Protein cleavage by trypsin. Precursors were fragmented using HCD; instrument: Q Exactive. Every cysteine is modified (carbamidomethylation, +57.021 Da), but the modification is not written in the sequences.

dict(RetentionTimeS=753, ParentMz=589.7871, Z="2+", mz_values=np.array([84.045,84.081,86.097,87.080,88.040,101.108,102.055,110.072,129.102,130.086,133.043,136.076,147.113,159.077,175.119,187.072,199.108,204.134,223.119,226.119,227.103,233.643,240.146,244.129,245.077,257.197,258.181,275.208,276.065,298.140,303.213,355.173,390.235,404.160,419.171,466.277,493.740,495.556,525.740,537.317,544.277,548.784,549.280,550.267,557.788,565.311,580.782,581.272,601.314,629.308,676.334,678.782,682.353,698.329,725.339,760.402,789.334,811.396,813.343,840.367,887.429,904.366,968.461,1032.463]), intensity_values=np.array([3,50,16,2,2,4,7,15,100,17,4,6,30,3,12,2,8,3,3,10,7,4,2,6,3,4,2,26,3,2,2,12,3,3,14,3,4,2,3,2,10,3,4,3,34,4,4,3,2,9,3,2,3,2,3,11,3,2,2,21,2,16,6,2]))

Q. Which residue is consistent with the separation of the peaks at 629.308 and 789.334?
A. The difference is 160.026, which corresponds to cysteine (C) with carbamidomethylation, residue mass 160.031.

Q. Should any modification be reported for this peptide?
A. Yes. The peptide carries the following: oxidation on M1.

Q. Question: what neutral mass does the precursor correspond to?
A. A neutral mass of 1177.560 Da follows from (m/z − 1.00728) × 2.

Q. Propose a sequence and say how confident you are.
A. M[+15.9949]RDPLCDKK
Certainty: almost certain

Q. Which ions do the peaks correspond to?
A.
84.081,imm K-NH3
86.097,imm L/I
88.040,imm D
101.108,imm K
129.102,y1-H2O
130.086,y1-NH3
133.043,imm C(cam)
147.113,y1
240.146,b2-CH4SO
257.197,y2-H2O
258.181,y2-NH3
275.208,y2
355.173,b3-CH4SO
390.235,y3
404.160,CDK internal
419.171,b3
550.267,y4
557.788,precursor-CH4SO²⁺
565.311,b5-CH4SO
580.782,precursor-H2O²⁺
581.272,precursor-NH3²⁺
601.314,a5
629.308,b5
725.339,b6-CH4SO
760.402,y6
789.334,b6
840.367,b7-CH4SO
904.366,b7
968.461,b8-CH4SO
1032.463,b8

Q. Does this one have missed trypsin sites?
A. Missed cleavages: 2; C-terminal to R2 and K8.

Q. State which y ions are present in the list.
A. y1, y2, y3, y4 and y6.

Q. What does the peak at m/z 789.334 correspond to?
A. m/z 789.334 is b6: the first 6 residues (MRDPLC), charge 1+.